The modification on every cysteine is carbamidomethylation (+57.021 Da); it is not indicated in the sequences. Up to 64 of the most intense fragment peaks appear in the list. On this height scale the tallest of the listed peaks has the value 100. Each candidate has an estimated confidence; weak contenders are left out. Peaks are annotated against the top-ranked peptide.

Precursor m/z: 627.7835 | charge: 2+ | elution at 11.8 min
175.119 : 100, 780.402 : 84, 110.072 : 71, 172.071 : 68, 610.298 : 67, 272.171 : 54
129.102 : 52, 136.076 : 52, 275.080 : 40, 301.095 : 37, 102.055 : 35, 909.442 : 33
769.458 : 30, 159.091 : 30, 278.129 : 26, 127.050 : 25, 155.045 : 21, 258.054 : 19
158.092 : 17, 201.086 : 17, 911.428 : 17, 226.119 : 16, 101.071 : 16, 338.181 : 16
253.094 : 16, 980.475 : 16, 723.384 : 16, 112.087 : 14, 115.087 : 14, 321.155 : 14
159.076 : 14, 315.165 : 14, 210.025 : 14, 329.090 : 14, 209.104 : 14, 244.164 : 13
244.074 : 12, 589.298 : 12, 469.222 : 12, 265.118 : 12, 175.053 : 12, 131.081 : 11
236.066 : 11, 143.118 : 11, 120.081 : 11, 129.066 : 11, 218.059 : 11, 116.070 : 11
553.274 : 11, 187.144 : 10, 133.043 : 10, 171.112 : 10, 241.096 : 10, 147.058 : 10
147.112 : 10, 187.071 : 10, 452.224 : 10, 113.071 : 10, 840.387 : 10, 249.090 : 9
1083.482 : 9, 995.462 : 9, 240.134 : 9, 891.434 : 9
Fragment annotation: 102.055 imm. E; 112.087 imm. R-17; 133.043 imm. C(cam); 136.076 imm. Y; 158.092 y1-17; 175.119 y1; 258.054 b2-17; 275.080 b2; 321.155 y2-17; 329.090 b3-17; 338.181 y2; 452.224 y3; 553.274 y4; 610.298 y5; 723.384 y6; 780.402 y7; 891.434 y8-18; 909.442 y8; 980.475 y9
Rank 1: NCAEGLGTNYR (0.99)
Modified residues: only the fixed ones | Precursor mass error: +5.2 ppm | Cleavages seen: 9 of 10 | Organism: Homo sapiens | Measured neutral mass: 1253.552 Da | Cleavage: one end was not made by the enzyme | Order not fixed by the main ion series: N1-C2

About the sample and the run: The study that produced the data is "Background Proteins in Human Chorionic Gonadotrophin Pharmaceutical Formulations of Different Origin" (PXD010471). Species of origin: Homo sapiens. Formulations dissolved in 50 mM TEAB, reduced with DTT, alkylated with iodoacetamide, trypsin-digested overnight; LC-MS/MS on a Q Exactive. Proteins were digested with trypsin. MS instrument: Q Exactive | fragmentation: HCD.